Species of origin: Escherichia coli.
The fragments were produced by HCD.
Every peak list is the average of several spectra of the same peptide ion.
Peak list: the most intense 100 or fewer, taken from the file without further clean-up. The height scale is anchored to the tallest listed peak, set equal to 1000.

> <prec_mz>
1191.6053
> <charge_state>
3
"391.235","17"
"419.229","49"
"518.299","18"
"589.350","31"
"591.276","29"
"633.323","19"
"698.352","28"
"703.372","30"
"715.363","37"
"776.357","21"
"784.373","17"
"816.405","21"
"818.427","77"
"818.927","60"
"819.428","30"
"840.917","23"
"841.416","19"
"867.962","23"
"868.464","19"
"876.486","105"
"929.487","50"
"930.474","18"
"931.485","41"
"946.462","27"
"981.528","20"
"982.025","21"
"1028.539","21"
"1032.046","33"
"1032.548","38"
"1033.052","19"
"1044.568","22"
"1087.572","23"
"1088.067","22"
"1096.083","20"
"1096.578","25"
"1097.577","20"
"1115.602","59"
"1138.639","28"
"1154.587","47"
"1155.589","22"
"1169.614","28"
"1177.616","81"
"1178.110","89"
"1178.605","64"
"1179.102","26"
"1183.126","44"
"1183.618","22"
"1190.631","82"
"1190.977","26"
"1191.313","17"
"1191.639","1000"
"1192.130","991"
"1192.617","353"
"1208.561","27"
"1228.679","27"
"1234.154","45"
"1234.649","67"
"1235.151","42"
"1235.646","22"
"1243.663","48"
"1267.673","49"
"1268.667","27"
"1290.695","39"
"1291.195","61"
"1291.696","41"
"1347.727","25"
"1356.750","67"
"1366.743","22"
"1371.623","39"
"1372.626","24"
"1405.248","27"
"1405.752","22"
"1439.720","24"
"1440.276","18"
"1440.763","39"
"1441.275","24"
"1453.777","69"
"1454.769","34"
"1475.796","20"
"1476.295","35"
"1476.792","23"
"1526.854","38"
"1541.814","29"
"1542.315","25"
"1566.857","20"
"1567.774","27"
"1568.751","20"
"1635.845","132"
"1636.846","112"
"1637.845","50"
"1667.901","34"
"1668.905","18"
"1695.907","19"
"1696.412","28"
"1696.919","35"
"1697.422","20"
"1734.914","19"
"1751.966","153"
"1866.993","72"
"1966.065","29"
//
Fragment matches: y7 = 703.372; y9 +EV = 931.485; y10 +I = 1044.568; y11 +A = 1115.602; y12 +Q = 1243.663; y13 +I = 1356.750; y15 +GI = 1526.854; y17 +PQ = 1751.966; y17²⁺ = 876.486; y18 +D = 1866.993; y19 +V = 1966.065; y28-NH3²⁺ = 1440.276; internal ATFV = 419.229; y28-NH3²⁺+i = 1440.763; y28-NH3²⁺+2i = 1441.275
What it could be:
1) M[Oxidation]REDEGLADRATFVVDPQGIIQAIEVTAEGIGR - 0.90
Modified residues: oxidation on M1; Elemental formula: C152H250N44O53S; Intensity explained: 13%; Bonds covered: 10 of 32; Protein: Alkyl hydroperoxide reductase C (ahpC, P0AE08); Organism: Escherichia coli; Order taken from the database: M1-V14, P17-Q18, G19-I20, E25-V26, T27-R33